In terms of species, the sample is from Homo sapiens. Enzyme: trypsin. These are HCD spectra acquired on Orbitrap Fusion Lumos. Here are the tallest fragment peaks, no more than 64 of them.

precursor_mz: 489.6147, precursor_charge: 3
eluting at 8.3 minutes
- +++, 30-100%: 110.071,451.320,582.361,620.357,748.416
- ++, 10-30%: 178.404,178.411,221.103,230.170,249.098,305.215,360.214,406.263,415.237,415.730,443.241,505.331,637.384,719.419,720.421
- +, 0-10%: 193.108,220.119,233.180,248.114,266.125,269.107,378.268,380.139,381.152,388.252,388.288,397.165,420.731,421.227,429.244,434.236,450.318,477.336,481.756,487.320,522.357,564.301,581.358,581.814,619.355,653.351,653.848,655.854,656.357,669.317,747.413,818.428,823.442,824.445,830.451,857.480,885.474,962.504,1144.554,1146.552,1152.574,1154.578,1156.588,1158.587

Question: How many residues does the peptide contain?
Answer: It contains 7 residues.

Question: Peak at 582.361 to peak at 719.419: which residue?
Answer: A residue mass of 137.059, that of histidine (H), matches the observed gap of 137.058.

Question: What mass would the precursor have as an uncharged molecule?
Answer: Computed: 1465.822 Da. Method: (m/z − 1.00728) × 3.

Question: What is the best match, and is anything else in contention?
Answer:
  (+304.21)-TVDQHMK(+304.21) (99%)

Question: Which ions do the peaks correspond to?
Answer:
mz,ion
110.07,immonium H
266.13,int. QH
269.11,int. HM
305.22,tag ion
360.21,y3++
378.27,a1
381.15,int. DQH
397.17,int. QHM
406.26,b1
415.73,y4-NH3++
434.24,b5-H2O++
443.24,b5++
451.32,y1
477.34,a2
481.76,y5++
487.32,b2-H2O
505.33,b2
582.36,y2
620.36,b3
719.42,y3
720.42,a4
748.42,b4
830.45,y4-NH3
857.48,a5
885.47,b5
962.50,y5

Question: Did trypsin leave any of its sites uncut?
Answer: No missed cleavages.

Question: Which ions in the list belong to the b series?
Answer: b1, b2, b3, b4 and b5.

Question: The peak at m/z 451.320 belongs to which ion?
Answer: It is y1 at m/z 451.320: the last residue (K), charge 1+.